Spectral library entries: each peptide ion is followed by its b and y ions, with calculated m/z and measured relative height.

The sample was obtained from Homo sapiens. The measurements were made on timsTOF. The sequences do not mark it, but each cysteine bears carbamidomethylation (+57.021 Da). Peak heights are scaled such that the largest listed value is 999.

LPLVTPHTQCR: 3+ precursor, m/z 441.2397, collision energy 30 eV
211.144 (int. 308) (b2)
335.150 (int. 285) (y2)
351.161 (int. 950) (y5++)
399.687 (int. 446) (y6++)
450.211 (int. 370) (y7++)
463.208 (int. 161) (y3)
499.745 (int. 424) (y8++)
556.287 (int. 428) (y9++)
564.256 (int. 999) (y4)
701.315 (int. 754) (y5)
798.368 (int. 562) (y6)
899.415 (int. 674) (y7)
998.484 (int. 223) (y8)

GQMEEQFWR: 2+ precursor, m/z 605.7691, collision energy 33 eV
317.128 (int. 626) (b3)
361.198 (int. 415) (y2)
508.267 (int. 619) (y3)
636.325 (int. 542) (y4)
765.368 (int. 394) (y5)
894.410 (int. 999) (y6)
1025.451 (int. 485) (y7)

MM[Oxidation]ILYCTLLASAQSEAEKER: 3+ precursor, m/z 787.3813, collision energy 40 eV
279.083 (int. 676) (b2)
304.162 (int. 889) (y2)
392.167 (int. 521) (b3)
424.709 (int. 610) (y7++)
432.257 (int. 558) (y3)
505.251 (int. 514) (b4)
524.257 (int. 441) (y9++)
567.773 (int. 463) (y10++)
603.291 (int. 419) (y11++)
632.336 (int. 507) (y5)
659.833 (int. 617) (y12++)
668.315 (int. 455) (b5)
766.899 (int. 999) (y14++)
828.345 (int. 470) (b6)
846.915 (int. 154) (y15++)
848.411 (int. 558) (y7)
928.446 (int. 242) (y16++)
976.469 (int. 543) (y8)
984.988 (int. 676) (y17++)
1041.530 (int. 536) (y18++)
1042.477 (int. 389) (b8)
1047.506 (int. 646) (y9)
1134.539 (int. 198) (y10)
1205.576 (int. 463) (y11)
1318.660 (int. 529) (y12)

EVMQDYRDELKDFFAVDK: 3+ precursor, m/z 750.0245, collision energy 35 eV
262.140 (int. 330) (y2)
360.159 (int. 362) (b3)
361.208 (int. 451) (y3)
432.245 (int. 572) (y4)
579.314 (int. 524) (y5)
606.319 (int. 620) (y10++)
704.332 (int. 596) (b11++)
726.382 (int. 467) (y6)
741.883 (int. 644) (y12++)
761.846 (int. 725) (b12++)
823.415 (int. 395) (y13++)
841.409 (int. 282) (y7)
880.928 (int. 330) (y14++)
944.433 (int. 572) (b15++)
944.957 (int. 999) (y15++)
993.967 (int. 628) (b16++)
1010.478 (int. 653) (y16++)
1037.436 (int. 169) (b8)
1060.012 (int. 926) (y17++)